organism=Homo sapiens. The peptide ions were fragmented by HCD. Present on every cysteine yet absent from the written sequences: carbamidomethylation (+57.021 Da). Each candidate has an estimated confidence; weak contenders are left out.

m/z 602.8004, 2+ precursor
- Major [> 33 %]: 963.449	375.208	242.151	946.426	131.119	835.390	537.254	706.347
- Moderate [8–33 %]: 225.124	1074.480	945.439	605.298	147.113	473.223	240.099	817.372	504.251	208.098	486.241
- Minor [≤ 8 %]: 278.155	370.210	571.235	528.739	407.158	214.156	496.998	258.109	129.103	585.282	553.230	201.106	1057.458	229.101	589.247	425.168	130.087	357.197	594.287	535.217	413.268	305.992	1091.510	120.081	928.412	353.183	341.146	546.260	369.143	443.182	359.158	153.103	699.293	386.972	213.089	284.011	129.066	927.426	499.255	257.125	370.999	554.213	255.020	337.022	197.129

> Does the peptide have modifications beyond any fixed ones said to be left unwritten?
Modifications to report: none.

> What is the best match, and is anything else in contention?
LQQETTEPMK (secure)

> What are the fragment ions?
y1-H2O	129.10
y1-NH3	130.09
y1	147.11
int PM-CO	201.11
a2	214.16
b2-NH3	225.12
int PM	229.10
int QE-H2O	240.10
b2	242.15
int QQ	257.13
int QE	258.11
y2	278.16
int QET-H2O	341.15
b3-NH3	353.18
y3-H2O	357.20
int QET	359.16
b3	370.21
y3	375.21
y8-H2O++	473.22
y4-H2O	486.24
b4	499.26
y4	504.25
y9-H2O++	537.25
y9++	546.26
p-NH3++	594.29
y5	605.30
y6	706.35
y7-H2O	817.37
y7	835.39
y8-H2O	945.44
y8-NH3	946.43
y8	963.45
y9-NH3	1074.48
y9	1091.51

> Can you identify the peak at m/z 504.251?
What appears at m/z 504.251 is y4, namely the last 4 residues (EPMK), charge 1+.

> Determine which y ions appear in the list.
y1, y2, y3, y4, y5, y6, y7, y8 and y9.